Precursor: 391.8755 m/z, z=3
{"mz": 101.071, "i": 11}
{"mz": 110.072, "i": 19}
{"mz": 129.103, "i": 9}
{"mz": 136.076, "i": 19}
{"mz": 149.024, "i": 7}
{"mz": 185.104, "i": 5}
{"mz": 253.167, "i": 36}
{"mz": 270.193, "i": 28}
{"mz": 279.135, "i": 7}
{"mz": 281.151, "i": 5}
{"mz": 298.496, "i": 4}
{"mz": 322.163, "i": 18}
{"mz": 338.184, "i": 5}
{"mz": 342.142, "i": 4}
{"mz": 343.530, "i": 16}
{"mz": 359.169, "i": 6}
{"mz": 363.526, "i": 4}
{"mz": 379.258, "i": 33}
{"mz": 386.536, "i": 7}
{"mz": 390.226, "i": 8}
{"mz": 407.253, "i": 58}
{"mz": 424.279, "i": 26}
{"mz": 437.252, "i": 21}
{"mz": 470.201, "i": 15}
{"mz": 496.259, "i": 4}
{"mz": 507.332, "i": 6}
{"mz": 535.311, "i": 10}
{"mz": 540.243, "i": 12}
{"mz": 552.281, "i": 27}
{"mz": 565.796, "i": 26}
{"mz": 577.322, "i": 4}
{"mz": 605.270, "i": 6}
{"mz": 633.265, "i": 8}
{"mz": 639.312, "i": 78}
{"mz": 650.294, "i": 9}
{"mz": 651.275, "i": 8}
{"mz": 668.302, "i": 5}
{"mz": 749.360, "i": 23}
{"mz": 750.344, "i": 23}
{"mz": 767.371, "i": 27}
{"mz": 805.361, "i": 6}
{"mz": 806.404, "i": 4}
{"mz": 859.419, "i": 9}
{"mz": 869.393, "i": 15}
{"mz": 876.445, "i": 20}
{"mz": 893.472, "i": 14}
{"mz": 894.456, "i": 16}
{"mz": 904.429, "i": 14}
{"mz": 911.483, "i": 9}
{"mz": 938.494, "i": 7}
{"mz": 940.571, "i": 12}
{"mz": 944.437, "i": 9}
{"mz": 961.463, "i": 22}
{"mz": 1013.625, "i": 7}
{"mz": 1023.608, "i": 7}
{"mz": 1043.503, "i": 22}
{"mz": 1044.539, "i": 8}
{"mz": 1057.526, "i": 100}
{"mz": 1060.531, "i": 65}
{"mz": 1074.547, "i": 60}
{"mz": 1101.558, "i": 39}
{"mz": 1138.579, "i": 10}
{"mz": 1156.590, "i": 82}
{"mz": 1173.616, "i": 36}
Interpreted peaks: 639.312 = y5, 1060.531 = y8, 407.253 = b3, 253.167 = b2-17, 1173.616 = parent, 379.258 = a3, 270.193 = b2, 767.371 = y6, 552.281 = y4, 750.344 = y6-17, 749.360 = y6-18, 1043.503 = y8-17, 437.252 = y3, 876.445 = b7-17, 110.072 = immonium H, 136.076 = immonium Y, 904.429 = y7, 893.472 = b7, 101.071 = immonium Q, 535.311 = b4, 390.226 = b3-17, 359.169 = internal-SDR, 281.151 = y2
Possible identities:
1. IRHQSDRYV 0.99
Modifications: none; Molecular formula: C50H80N18O15; Calculated monoisotopic mass: 1172.6051 Da; Precursor mass error: -0.3 ppm; Neutral mass: 1172.605 Da

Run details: The biological source of the sample is Homo sapiens. Conditions of this sample: strain: ECN90 beta-cell line; material: pancreatic beta cells; treatment: interferon-alpha; fraction: even HPLC fractions pool. The experiment did not involve protease digestion of the sample. Instrument = Q Exactive HF.